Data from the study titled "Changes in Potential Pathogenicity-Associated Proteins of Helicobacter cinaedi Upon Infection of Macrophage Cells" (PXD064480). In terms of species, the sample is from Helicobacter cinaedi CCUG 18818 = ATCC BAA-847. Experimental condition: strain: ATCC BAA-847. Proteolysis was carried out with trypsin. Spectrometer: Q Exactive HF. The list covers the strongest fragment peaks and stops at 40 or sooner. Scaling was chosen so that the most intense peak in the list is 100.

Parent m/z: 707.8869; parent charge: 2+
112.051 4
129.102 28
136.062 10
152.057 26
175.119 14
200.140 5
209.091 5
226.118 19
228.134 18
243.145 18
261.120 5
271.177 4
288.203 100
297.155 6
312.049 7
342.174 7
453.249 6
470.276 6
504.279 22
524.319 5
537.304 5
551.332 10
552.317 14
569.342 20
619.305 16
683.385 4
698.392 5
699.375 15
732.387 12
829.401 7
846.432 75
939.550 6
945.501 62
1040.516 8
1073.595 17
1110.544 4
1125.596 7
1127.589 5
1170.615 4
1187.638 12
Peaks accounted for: y1 = 175.12, a3 = 200.14, b3 = 228.13, int. NK = 243.15, y2-NH3 = 271.18, y2 = 288.20, b4 = 342.17, b5-NH3 = 453.25, b5 = 470.28, y4 = 504.28, y9++ = 537.30, b6-H2O = 551.33, b6-NH3 = 552.32, b6 = 569.34, y5 = 619.31, b7 = 683.39, precursor-NH3++ = 699.38, y6 = 732.39, y7-NH3 = 829.40, y7 = 846.43, y8 = 945.50, y9 = 1073.60, b11-NH3 = 1110.54, y10-NH3 = 1170.62, y10 = 1187.64
Possible peptides: {"GGINKVNIDTDLR": "99%"}
Modifications: none
Molecular formula: C59H103N19O21
Monoisotopic mass: 1413.7576 Da
Mass error: +1.2 ppm
Share of listed intensity explained: 77%
Bonds covered: 9 of 12
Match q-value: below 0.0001
Precursor neutral mass: 1413.759 Da